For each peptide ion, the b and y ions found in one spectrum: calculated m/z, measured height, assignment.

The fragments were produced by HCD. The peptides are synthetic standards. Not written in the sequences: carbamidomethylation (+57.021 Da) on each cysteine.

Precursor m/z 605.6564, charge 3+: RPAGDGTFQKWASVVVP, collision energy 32
116.071 100 y1
215.139 21 y2
254.161 3 b2
497.247 10 b5
622.812 12 b11^2
655.316 6 b7
658.331 17 b12^2
701.847 20 b13^2
751.381 37 b14^2
800.915 29 b15^2
802.384 10 b8
850.449 5 b16^2
930.443 27 b9
1058.538 7 b10

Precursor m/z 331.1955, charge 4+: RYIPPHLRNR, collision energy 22
175.119 3 y1
279.677 2 y4^2
297.175 20 y7^3
320.172 35 b2
348.207 11 y5^2
396.733 100 y6^2
433.256 44 b3
445.263 89 y3

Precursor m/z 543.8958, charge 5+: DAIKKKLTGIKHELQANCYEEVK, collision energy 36
147.113 92 y1
187.071 18 b2
246.181 70 y2
300.155 7 b3
334.169 4 y5^2
342.724 9 b6^2
375.224 25 y3
399.266 11 b7^2
414.184 9 y6^2
445.282 3 b12^3
449.790 7 b8^2
478.300 4 b9^2
488.296 9 b13^3
504.266 100 y4
525.991 23 b14^3
534.842 6 b10^2
556.345 6 b5
568.677 43 b15^3
592.356 41 b16^3
598.890 4 b11^2
630.370 34 b17^3
667.330 42 y5
683.714 7 b18^3
731.941 8 b13^2
788.483 12 b14^2
797.524 3 b7
827.360 14 y6
852.512 8 b15^2
888.031 7 b16^2
945.052 5 b17^2

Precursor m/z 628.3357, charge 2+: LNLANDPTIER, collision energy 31
175.119 7 y1
228.134 92 b2
304.162 8 y2
308.177 2 y5^2
341.218 24 b3
412.255 4 b4
417.246 3 y3
514.772 2 y9^2
518.293 3 y4
526.298 2 b5
615.346 100 y5
641.325 1 b6
730.373 15 y6
844.416 57 y7
915.453 63 y8
1028.537 33 y9
1142.580 4 y10

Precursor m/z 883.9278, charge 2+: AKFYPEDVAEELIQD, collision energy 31
134.045 9 y1
200.139 10 b2
262.103 100 y2
347.208 8 b3
375.187 20 y3
475.735 2 b8^2
510.271 34 b4
575.774 11 b10^2
640.296 21 b11^2
696.838 9 b12^2
736.366 7 b6
851.393 15 b7
950.462 21 b8
1021.499 16 b9
1150.542 23 b10
1257.584 2 y11
1279.584 62 b11
1392.668 55 b12
1505.752 23 b13

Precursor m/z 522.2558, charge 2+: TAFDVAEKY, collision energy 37
173.092 100 b2
182.081 15 y1
310.176 93 y2
320.160 6 b3
435.187 11 b4
439.219 25 y3
510.256 40 y4
534.256 7 b5
605.293 1 b6
609.324 27 y5
724.351 25 y6
871.420 20 y7
942.457 4 y8